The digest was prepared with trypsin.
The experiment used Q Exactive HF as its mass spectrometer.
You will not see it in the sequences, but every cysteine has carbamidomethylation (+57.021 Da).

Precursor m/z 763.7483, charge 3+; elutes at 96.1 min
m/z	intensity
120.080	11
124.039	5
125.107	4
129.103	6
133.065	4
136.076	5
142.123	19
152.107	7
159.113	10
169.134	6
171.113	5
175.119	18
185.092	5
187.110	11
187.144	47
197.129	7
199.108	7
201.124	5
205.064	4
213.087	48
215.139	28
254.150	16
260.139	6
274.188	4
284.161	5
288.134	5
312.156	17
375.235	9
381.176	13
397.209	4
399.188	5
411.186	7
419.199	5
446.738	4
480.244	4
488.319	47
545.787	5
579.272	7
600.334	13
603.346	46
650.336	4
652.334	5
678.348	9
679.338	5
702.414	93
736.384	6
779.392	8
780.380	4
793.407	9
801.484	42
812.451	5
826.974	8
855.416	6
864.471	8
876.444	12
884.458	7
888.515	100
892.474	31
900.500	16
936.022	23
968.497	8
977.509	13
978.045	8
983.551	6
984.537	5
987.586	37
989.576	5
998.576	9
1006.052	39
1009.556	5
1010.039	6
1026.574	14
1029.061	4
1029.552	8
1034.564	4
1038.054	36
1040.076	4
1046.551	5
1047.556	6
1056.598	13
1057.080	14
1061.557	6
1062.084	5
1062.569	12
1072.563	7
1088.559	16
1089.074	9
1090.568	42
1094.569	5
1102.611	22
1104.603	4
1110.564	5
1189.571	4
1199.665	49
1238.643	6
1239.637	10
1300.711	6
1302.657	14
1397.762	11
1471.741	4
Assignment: LTGM[+15.9949]AFRVPTPDVSVVDLTVR
Est. probability: 0.99
Elemental formula: C101H169N27O31S
Monoisotopic mass: 2288.2199 Da
Precursor mass error: +1.4 ppm
Share of listed intensity explained: 73%
Backbone bonds with an ion: 18 of 20
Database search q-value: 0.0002
Measured neutral mass: 2288.223 Da
Stretches of unproven order: L1-T2, G3-M4
Fragment matches: imm(F) = 120.080, internal VS-CO = 159.113, internal PT-CO = 171.113, y(1) = 175.119, internal PD-CO = 185.092, internal VS = 187.110, a(2) = 187.144, b(2)-H2O = 197.129, internal PT = 199.108, internal TV = 201.124, internal GM[+15.9949] = 205.064, internal PD = 213.087, b(2) = 215.139, b(3)-H2O = 254.150, y(2) = 274.188, internal PDV = 312.156, y(3) = 375.235, b(7)++ = 397.209, internal PDVS = 399.188, internal PTPD = 411.186, b(4) = 419.199, b(8)++ = 446.738, y(4) = 488.319, b(10)++ = 545.787, y(11)++ = 600.334, y(5) = 603.346, y(6) = 702.414, b(7) = 793.407, y(7) = 801.484, y(15)++ = 826.974, a(8) = 864.471, y(8) = 888.515, b(8) = 892.474, y(16)++ = 900.500, y(17)++ = 936.022, y(9) = 987.586, y(19)-CH4SO++ = 1006.052, b(10)-CH4SO = 1026.574, y(19)-NH3++ = 1029.552, y(19)++ = 1038.054, b(10)-H2O = 1072.563, b(10) = 1090.568, y(10) = 1102.611, y(11) = 1199.665, y(12) = 1300.711, b(12) = 1302.657, y(13) = 1397.762, b(14)-NH3 = 1471.741